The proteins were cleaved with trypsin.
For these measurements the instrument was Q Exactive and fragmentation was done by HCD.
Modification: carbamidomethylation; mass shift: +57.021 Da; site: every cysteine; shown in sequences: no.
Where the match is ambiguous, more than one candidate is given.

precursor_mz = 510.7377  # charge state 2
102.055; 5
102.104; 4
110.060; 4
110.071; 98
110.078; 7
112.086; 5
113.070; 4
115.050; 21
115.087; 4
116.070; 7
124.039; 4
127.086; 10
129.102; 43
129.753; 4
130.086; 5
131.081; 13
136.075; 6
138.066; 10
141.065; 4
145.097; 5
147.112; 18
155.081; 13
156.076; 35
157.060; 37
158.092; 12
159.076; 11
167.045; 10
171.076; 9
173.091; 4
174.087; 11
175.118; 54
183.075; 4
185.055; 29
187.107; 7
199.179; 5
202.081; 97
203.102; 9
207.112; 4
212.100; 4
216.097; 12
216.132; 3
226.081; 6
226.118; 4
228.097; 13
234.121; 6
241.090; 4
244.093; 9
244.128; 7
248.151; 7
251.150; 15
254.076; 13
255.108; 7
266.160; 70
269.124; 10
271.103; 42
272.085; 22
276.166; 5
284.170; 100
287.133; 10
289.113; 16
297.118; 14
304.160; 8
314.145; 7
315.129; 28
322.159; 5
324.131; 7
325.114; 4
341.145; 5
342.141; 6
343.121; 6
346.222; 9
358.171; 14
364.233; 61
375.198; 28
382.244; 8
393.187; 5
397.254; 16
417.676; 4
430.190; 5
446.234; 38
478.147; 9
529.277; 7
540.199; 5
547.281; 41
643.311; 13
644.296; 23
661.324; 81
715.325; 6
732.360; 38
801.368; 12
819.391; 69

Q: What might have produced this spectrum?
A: SNSANTAAER - very strong

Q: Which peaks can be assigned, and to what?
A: {"immonium E": 102.055, "immonium R-NH3": 112.086, "int SA-CO": 131.081, "int SA-H2O": 141.065, "int TA-CO": 145.097, "int TA-H2O": 155.081, "y1-NH3": 158.092, "int SA": 159.076, "int TA": 173.091, "a2": 174.087, "y1": 175.118, "b2-NH3": 185.055, "b2": 202.081, "int NT": 216.097, "int TAA-H2O": 226.118, "int TAA": 244.128, "b3-H2O": 271.103, "b3-NH3": 272.085, "y2-NH3": 287.133, "b3": 289.113, "y2": 304.160, "y6-H2O++": 322.159, "b4-H2O": 342.141, "b4-NH3": 343.121, "y3-NH3": 358.171, "y3": 375.198, "y4": 446.234, "y5": 547.281, "y6-H2O": 643.311, "y6-NH3": 644.296, "y6": 661.324, "y7": 732.360, "y8": 819.391}

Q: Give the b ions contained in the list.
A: b2 and b3.